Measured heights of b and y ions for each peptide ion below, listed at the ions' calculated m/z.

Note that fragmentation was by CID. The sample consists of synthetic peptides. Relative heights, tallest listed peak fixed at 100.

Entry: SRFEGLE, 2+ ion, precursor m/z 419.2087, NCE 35
    (148.060,38) [y1]
    (244.140,4) [b2]
    (261.145,4) [y2]
    (318.166,7) [y3]
    (345.682,16) [b6++]
    (391.209,2) [b3]
    (447.209,1) [y4]
    (520.251,14) [b4]
    (577.273,6) [b5]
    (594.277,5) [y5]
    (690.357,100) [b6]

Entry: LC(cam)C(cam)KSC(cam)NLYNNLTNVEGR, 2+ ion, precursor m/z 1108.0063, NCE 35
    (361.183,18) [y3]
    (434.153,10) [b3]
    (460.251,12) [y4]
    (508.760,4) [y9++]
    (562.248,10) [b4]
    (574.294,34) [y5]
    (649.280,20) [b5]
    (657.275,4) [b10++]
    (675.342,50) [y6]
    (770.839,4) [b12++]
    (788.426,36) [y7]
    (809.310,14) [b6]
    (821.363,4) [b13++]
    (827.386,6) [y14++]
    (878.384,4) [b14++]
    (891.434,24) [y15++]
    (902.469,70) [y8]
    (923.353,22) [b7]
    (927.918,6) [b15++]
    (971.449,96) [y16++]
    (992.440,8) [b16++]
    (1016.512,80) [y9]
    (1036.437,40) [b8]
    (1051.464,26) [y17++]
    (1179.575,100) [y10]
    (1199.501,22) [b9]
    (1292.659,28) [y11]
    (1313.544,18) [b10]
    (1406.702,40) [y12]
    (1427.586,14) [b11]
    (1540.671,20) [b12]
    (1566.733,40) [y13]
    (1641.718,16) [b13]
    (1653.765,80) [y14]
    (1755.761,4) [b14]
    (1781.860,8) [y15]
    (1854.830,16) [b15]
    (1941.891,4) [y16]
    (1983.872,20) [b16]

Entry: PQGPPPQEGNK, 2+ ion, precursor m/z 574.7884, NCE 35
    (226.119,24) [b2]
    (261.156,2) [y2]
    (283.140,13) [b3]
    (318.177,7) [y3]
    (336.669,1) [y6++]
    (380.193,2) [b4]
    (385.196,1) [y7++]
    (433.722,10) [y8++]
    (447.220,7) [y4]
    (462.233,3) [y9++]
    (477.246,3) [b5]
    (526.262,23) [y10++]
    (575.278,1) [y5]
    (672.331,6) [y6]
    (702.357,4) [b7]
    (769.384,8) [y7]
    (831.400,5) [b8]
    (866.437,22) [y8]
    (923.458,100) [y9]
    (1002.464,4) [b10]
    (1051.517,4) [y10]

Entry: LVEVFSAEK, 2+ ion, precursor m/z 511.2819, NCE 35
    (213.160,24) [b2]
    (342.202,9) [b3]
    (347.193,2) [y3]
    (405.206,1) [y7++]
    (434.225,7) [y4]
    (441.271,7) [b4]
    (454.740,1) [y8++]
    (581.293,18) [y5]
    (588.339,3) [b5]
    (680.361,17) [y6]
    (809.404,100) [y7]
    (875.451,2) [b8]
    (908.472,3) [y8]

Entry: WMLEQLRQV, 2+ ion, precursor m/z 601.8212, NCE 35
    (318.127,29) [b2]
    (402.246,43) [y3]
    (443.261,43) [y7++]
    (515.330,29) [y4]
    (543.282,71) [b8++]
    (643.389,29) [y5]
    (772.431,43) [y6]
    (801.396,14) [b6]
    (885.515,100) [y7]
    (957.497,29) [b7]

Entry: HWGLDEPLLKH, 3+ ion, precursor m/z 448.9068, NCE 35
    (156.077,22) [y1]
    (284.172,3) [y2]
    (304.200,100) [y5++]
    (324.146,23) [b2]
    (368.721,22) [y6++]
    (369.664,11) [b6++]
    (381.167,2) [b3]
    (397.256,17) [y3]
    (418.190,5) [b7++]
    (426.235,5) [y7++]
    (494.251,14) [b4]
    (510.340,12) [y4]
    (511.287,34) [y9++]
    (595.322,5) [b10++]
    (604.327,31) [y10++]
    (607.393,34) [y5]
    (609.278,88) [b5]
    (738.321,54) [b6]
    (948.457,3) [b8]
    (1061.542,6) [b9]